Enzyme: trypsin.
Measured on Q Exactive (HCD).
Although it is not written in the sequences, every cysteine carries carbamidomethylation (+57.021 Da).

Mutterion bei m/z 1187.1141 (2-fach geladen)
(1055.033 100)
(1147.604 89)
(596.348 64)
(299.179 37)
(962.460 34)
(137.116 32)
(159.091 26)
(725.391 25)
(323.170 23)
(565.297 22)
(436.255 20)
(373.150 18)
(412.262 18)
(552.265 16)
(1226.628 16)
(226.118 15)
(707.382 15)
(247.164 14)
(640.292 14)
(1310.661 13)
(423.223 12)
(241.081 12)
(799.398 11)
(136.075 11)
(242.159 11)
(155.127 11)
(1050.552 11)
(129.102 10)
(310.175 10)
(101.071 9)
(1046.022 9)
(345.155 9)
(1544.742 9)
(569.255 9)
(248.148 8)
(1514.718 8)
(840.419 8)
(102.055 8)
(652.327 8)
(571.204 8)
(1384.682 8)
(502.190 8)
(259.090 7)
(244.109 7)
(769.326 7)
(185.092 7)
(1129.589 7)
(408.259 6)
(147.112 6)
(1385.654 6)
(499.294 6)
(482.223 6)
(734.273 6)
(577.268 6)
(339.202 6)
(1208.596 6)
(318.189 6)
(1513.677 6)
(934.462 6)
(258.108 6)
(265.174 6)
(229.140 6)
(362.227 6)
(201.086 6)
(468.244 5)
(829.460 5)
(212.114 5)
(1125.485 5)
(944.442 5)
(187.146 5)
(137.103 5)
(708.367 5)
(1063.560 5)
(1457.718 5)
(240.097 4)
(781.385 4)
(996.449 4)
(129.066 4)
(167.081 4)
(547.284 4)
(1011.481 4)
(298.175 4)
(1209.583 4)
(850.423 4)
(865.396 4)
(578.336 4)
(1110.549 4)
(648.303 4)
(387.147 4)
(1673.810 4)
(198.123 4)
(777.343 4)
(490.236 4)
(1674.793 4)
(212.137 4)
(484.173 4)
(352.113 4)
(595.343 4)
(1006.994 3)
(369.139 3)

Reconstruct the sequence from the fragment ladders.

In neutral form, the 2+ precursor at m/z 1187.1141 has a mass of 2372.214 Da.

y-ion series, C-terminus onward, starting at 19.018 (water plus a proton):
y1 155.127: +136.109 = K(+8.01)
y2 242.159: +87.032 = S
y3 299.179: +57.020 = G
y4 412.262: +113.083 = L/I
y5 499.294: +87.032 = S
y6 596.348: +97.054 = P
y7 725.391: +129.043 = E
y8 840.419: +115.028 = D
y10 1050.552: +210.133 = tentatively L/I + P, order unknown
y11 1147.604: +97.052 = P
y12 1310.661: +163.057 = Y
y13 1457.718: +147.057 = F
y15 1673.810: +216.092 = tentatively D + T, or E + S, order unknown
The gap from the last y ion to the whole peptide (MH+) is 699.41, which corresponds to residues not identified by this step

b ladder as read from the N-terminus, with a proton (1.007) as the base:
b? 265.174: +264.167 = residues not identified by this step
b? 362.227: +97.053 = P
b? 829.460: +467.233 = residues not identified by this step
b? 1063.560: +234.100 = tentatively A + Y, or F + S, or H + P, order unknown
b? 1226.628: +163.068 = Y

Given the precursor mass, the b ion at 362.227 and the y ion at 1673.810 break bonds that are 338.19 apart: residues not identified by this step
Given the precursor mass, the b ion at 829.460 and the y ion at 1673.810 break bonds that are 129.04 apart: E
Given the precursor mass, the b ion at 829.460 and the y ion at 1457.718 break bonds that are 87.05 apart: S

Result: (264.167 Da)P(338.19 Da)ESFYP(210.133 Da)DEPSLGSK[Label:13C(6)15N(2)], incomplete where a mass is shown. Each L may be isoleucine.

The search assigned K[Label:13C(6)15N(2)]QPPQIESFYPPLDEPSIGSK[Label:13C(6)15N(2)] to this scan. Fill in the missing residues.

264.167: K[Label:13C(6)15N(2)]Q, 264.168 by calculation
338.19: PQI, 338.195 by calculation
210.133: PL, 210.137 by calculation
Whole peptide: calculated 2372.223 Da, measured 2372.214.

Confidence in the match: high
Peak labels: y19^2 (1055.033), y11 (1147.604), y6 (596.348), y3 (299.179), y1-H2O (137.116), y7 (725.391), internal QPP (323.170), y11-H2O^2 (565.297), internal PPQI (436.255), y4 (412.262), internal PPLDE (552.265), b10 (1226.628), internal QP (226.118), y7-H2O (707.382), b2-H2O (247.164), y12 (1310.661), internal PPLD (423.223), Imm-Y (136.075), y2 (242.159), y1 (155.127), y10 (1050.552), Imm-Q (101.071), y19-H2O^2 (1046.022), b2-NH3 (248.148), y8 (840.419), Imm-E (102.055), internal PPQIES (652.327), internal PS (185.092), y11-H2O (1129.589), y5 (499.294), internal PQI (339.202), b2 (265.174), b3 (362.227), internal PQIE (468.244), b7 (829.460), y7-NH3 (708.367), b9 (1063.560), y13 (1457.718), internal PS-H2O (167.081), internal PSI (298.175), y6-H2O (578.336), y20-NH3^2 (1110.549), y15 (1673.810), internal QP-CO (198.123)